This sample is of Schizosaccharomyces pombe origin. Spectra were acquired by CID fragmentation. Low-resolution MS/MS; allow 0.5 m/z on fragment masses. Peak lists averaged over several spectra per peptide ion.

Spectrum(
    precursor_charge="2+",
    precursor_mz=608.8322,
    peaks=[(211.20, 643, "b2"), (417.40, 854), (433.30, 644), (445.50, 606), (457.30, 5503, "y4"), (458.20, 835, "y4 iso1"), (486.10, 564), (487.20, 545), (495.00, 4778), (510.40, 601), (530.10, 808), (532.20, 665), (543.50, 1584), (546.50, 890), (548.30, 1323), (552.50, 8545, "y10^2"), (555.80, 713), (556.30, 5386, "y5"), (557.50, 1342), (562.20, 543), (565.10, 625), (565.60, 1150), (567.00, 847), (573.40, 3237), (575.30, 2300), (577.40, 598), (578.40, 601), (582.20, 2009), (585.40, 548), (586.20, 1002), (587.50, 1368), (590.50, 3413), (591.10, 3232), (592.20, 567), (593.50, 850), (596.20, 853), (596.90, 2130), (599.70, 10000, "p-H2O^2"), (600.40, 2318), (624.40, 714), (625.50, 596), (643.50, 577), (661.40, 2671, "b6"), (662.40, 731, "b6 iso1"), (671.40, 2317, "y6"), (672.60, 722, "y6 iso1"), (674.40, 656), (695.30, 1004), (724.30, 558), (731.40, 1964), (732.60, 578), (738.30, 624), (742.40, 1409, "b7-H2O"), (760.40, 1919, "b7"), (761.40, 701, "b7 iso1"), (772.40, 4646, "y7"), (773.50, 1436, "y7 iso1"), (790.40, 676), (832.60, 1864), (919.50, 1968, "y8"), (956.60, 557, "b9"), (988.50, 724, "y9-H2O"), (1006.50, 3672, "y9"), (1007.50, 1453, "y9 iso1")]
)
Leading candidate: LPSFTDVPVNK
Chance of being right: 0.99
Calculated monoisotopic mass: 1215.6499 Da; From protein: Serine/threonine-protein phosphatase 2A 56 kDa regulatory subunit delta 1 isoform (par1, Q10428); Residues: 107-117